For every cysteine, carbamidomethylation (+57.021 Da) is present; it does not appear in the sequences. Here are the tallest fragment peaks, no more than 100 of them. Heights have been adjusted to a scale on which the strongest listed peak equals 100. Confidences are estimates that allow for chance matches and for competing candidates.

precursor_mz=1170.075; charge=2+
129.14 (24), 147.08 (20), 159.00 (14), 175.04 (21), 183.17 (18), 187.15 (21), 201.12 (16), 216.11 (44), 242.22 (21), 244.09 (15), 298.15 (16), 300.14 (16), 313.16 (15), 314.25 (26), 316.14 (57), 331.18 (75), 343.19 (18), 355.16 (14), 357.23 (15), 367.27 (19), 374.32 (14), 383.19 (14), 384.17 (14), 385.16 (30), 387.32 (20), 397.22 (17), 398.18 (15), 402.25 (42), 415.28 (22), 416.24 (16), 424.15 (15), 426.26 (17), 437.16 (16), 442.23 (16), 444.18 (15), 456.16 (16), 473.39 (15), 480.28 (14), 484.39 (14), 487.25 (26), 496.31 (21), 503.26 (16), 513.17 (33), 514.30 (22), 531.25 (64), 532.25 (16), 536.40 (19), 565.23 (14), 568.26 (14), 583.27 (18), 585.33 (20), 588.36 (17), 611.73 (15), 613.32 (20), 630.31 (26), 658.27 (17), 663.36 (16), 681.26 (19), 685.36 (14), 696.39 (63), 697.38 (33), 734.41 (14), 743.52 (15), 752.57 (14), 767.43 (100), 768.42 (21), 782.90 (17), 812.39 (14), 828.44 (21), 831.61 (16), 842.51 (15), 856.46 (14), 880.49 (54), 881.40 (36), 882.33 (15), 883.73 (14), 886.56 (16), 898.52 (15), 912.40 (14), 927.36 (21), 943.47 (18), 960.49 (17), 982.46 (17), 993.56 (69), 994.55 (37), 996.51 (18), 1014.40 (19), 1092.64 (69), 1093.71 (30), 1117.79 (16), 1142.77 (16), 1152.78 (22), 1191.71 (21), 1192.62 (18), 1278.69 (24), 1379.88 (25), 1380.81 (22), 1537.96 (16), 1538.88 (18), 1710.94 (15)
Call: SQDAEVGDGTTSVVLLACEFLK
Confidence: high
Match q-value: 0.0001 | Protein's organism: Exaiptasia diaphana | Observed mass: 2338.135 Da | Residues whose order the peaks leave open: S1-Q2, G7-D8, G9-T10, E19-L21
Annotated peaks: 147.08 y1, 536.40 y4, 696.39 y5, 767.43 y6, 880.49 y7, 993.56 y8, 1092.64 y9, 1191.71 y10, 1278.69 y11, 1379.88 y12, 1537.96 y14, 216.11 b2, 331.18 b3, 402.25 b4, 531.25 b5, 630.31 b6, 960.49 b10, 129.14 y1-H2O, 242.22 y2-H2O, 313.16 b3-H2O, 385.16 b4-NH3, 513.17 b5-H2O, 613.32 b6-NH3, 943.47 b10-NH3, 503.26 a5, 532.25 b5 13C, 697.38 y5 13C, 768.42 y6 13C, 881.40 y7 13C, 994.55 y8 13C, 1093.71 y9 13C, 1192.62 y10 13C, 1380.81 y12 13C, 1538.88 y14 13C

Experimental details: This sample is of Exaiptasia diaphana origin. Experimental condition: material: host tissue fraction (symbionts removed). Digestion: trypsin. Measured on Orbitrap Fusion Lumos (HCD). The fragment scans are low resolution (about ±0.5 m/z).